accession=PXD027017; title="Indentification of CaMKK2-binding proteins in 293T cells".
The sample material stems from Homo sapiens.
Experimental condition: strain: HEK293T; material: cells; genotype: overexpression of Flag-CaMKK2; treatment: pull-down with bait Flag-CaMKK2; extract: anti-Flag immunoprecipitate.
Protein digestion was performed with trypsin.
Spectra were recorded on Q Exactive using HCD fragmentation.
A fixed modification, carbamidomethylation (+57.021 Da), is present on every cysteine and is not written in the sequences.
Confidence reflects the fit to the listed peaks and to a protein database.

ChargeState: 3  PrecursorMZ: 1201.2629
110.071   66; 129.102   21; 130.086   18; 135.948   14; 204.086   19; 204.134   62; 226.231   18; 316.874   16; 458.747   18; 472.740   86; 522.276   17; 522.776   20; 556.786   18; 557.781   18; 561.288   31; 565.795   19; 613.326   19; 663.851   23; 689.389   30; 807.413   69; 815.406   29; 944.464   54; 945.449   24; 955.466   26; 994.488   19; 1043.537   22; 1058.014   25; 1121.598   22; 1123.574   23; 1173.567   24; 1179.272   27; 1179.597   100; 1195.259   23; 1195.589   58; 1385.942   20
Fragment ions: 204.134 y2 | 561.288 y5 | 689.389 y6 | 807.413 b7 | 944.464 b8 | 472.740 b8^2+ | 1043.537 b9 | 522.276 b9^2+ | 565.795 b10^2+ | 129.102 y1-18 | 130.086 y1-17 | 556.786 b10-18^2+ | 613.326 b11-18^2+ | 663.851 b12-18^2+ | 110.071 imm H | 522.776 b9^2+ M+1
Peptide: RPTVESHHVSITGM(+15.99)QDCVQLNQYTLKDEIGK via the M+2 peak, probability 55%